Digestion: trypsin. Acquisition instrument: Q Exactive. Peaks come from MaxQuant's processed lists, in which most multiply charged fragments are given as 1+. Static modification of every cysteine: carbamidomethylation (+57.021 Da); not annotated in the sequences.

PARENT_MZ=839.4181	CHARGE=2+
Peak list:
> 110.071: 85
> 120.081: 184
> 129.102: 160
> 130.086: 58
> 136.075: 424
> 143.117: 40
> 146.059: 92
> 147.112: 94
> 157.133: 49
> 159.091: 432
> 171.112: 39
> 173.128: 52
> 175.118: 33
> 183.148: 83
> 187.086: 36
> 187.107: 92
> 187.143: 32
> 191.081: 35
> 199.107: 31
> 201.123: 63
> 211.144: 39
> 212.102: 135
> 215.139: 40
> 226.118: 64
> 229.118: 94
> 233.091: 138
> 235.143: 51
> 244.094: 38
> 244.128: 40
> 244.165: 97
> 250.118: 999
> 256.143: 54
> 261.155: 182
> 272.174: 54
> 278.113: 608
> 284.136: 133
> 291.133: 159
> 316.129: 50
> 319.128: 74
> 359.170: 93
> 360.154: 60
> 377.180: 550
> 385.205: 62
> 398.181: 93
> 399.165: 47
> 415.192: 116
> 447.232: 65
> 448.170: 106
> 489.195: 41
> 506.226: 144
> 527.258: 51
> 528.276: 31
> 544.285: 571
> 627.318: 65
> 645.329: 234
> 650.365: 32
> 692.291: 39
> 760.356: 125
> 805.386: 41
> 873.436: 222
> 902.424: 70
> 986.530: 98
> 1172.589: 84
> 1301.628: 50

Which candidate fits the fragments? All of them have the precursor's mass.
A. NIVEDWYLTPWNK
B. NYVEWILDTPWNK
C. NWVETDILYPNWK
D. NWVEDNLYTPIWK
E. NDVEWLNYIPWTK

It's B: NYVEWILDTPWNK.

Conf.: very high
Peak labels:
| m/z | ion |
|---|---|
| 129.102 | y1-H2O |
| 130.086 | y1-NH3 |
| 136.075 | Y immonium |
| 147.112 | y1 |
| 159.091 | W immonium |
| 171.112 | internal TP-CO |
| 199.107 | internal TP |
| 201.123 | internal VE-CO |
| 229.118 | internal VE |
| 244.128 | y2-NH3 |
| 250.118 | a2 |
| 256.143 | internal PW-CO |
| 261.155 | y2 |
| 278.113 | b2 |
| 284.136 | internal PW |
| 316.129 | internal EW |
| 359.170 | b3-H2O |
| 360.154 | b3-NH3 |
| 377.180 | b3 |
| 398.181 | internal PWN |
| 415.192 | internal VEW |
| 447.232 | y3 |
| 489.195 | b4-NH3 |
| 506.226 | b4 |
| 527.258 | y4-NH3 |
| 528.276 | internal VEWI |
| 544.285 | y4 |
| 627.318 | y5-H2O |
| 645.329 | y5 |
| 692.291 | b5 |
| 760.356 | y6 |
| 805.386 | b6 |
| 873.436 | y7 |
| 986.530 | y8 |
| 1172.589 | y9 |
| 1301.628 | y10 |